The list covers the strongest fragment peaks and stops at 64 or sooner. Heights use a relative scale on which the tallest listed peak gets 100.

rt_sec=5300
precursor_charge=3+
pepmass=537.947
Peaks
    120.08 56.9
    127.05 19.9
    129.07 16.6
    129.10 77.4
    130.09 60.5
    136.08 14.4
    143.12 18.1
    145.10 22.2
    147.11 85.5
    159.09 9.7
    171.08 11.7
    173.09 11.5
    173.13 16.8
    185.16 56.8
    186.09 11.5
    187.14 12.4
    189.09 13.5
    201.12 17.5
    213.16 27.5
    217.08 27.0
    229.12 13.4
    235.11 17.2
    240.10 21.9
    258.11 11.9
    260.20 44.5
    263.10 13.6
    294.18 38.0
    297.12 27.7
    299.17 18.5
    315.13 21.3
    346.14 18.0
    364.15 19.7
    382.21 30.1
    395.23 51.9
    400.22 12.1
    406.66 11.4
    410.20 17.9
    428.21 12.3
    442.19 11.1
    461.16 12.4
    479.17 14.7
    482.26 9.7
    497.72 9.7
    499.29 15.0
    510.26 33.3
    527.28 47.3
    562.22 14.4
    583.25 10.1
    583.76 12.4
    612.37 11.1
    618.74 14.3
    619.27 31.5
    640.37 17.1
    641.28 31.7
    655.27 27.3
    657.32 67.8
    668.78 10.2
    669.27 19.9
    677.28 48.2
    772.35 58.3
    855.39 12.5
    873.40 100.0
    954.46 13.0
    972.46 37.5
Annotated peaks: 147.11 -> y1, 294.18 -> y2, 395.23 -> y3, 510.26 -> y4, 657.32 -> y5, 772.35 -> y6, 873.40 -> y7, 972.46 -> y8, 213.16 -> b2, 527.28 -> b5, 640.37 -> b6, 129.10 -> y1-H2O, 130.09 -> y1-NH3, 855.39 -> y7-H2O, 954.46 -> y8-H2O, 185.16 -> a2, 499.29 -> a5, 612.37 -> a6, 173.13 -> internal VT-CO, 186.09 -> internal QG, 189.09 -> internal TD-CO, 201.12 -> internal VT, 217.08 -> internal TD, 229.12 -> internal VE, 235.11 -> internal DF-CO, 240.10 -> internal EQ-H2O, 258.11 -> internal EQ, 263.10 -> internal DF, 297.12 -> internal EQG-H2O, 299.17 -> internal QGI, 315.13 -> internal EQG, 346.14 -> internal TDF-H2O, 364.15 -> internal TDF, 428.21 -> internal EQGI, 479.17 -> internal TDFD, 120.08 -> immonium F
Match: LVEQGIVTDFDTFK, secure
PTMs: none
Chemical formula: C74H114N16O24
Calculated monoisotopic mass: 1610.8192 Da
Share of listed intensity explained: 69%
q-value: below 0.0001
Precursor neutral mass: 1610.819 Da

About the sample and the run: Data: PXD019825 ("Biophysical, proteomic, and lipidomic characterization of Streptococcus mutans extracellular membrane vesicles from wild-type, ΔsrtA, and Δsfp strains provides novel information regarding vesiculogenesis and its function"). The sample analysed here came from Streptococcus mutans serotype C. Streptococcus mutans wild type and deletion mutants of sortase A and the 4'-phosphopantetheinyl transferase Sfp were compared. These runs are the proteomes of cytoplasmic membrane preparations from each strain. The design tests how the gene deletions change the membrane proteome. The sample: material: cytoplasmic membrane; medium: Terleckyj defined medium; genotype: srtA deletion. Cleaved with trypsin. Acquisition instrument: Q Exactive HF.